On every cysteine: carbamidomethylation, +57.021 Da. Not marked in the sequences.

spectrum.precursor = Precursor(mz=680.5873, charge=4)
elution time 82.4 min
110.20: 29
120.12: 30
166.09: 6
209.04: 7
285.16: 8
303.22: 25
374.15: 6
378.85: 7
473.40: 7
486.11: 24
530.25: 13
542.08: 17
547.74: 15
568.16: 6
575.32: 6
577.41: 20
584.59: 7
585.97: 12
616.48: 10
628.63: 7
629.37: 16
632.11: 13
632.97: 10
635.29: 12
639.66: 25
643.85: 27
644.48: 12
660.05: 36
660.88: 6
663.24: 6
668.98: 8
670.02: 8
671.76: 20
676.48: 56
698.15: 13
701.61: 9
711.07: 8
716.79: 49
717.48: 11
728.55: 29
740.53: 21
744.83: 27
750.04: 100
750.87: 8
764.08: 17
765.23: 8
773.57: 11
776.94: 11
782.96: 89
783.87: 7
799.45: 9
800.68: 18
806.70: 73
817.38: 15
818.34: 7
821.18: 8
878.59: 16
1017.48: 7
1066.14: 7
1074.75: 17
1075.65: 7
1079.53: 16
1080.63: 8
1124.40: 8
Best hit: LRMEVSTFDNAHSFRPMAGVVAHF
Posterior probability: 0.99
Modifications: none
Chemical formula: C121H183N35O33S2
Backbone bonds with an ion: 13 of 23
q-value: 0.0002
Source protein: Opacity protein (N4G62_08545, A0ABU5LQ67)
Location: 190-213
Measured neutral mass: 2718.320 Da
Residues whose order the peaks leave open: L1-E4, V5-T7, F14-G19
What each peak is: 110.20 -> imm(H); 120.12 -> imm(F); 166.09 -> y1; 285.16 -> y2-H2O; 303.22 -> y2; 374.15 -> y3; 473.40 -> y4; 486.11 -> y13^3+; 530.25 -> b4; 547.74 -> y15^3+; 616.48 -> y11^2+; 629.37 -> y6 or b5; 635.29 -> y17^3+; 660.05 -> y12^2+; 676.48 -> prec-H2O^4+; 701.61 -> b12^2+; 716.79 -> b19^3+; 728.55 -> y13^2+; 744.83 -> b13^2+; 750.04 -> b20^3+; 764.08 -> y14^2+; 782.96 -> b21^3+; 799.45 -> b7-H2O; 806.70 -> b22^3+; 817.38 -> b7; 821.18 -> y15^2+; 878.59 -> y16^2+; 1074.75 -> b19^2+; 1079.53 -> b9; 1080.63 -> b9 iso1; 1124.40 -> b20^2+

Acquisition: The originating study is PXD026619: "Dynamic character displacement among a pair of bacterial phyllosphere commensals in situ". Species in the dataset: Rhizobium sp. Leaf68 and Sphingomonas sp. Leaf257. Protease: trypsin. Setup: Orbitrap Fusion, HCD. Fragment tolerance: 0.5 m/z.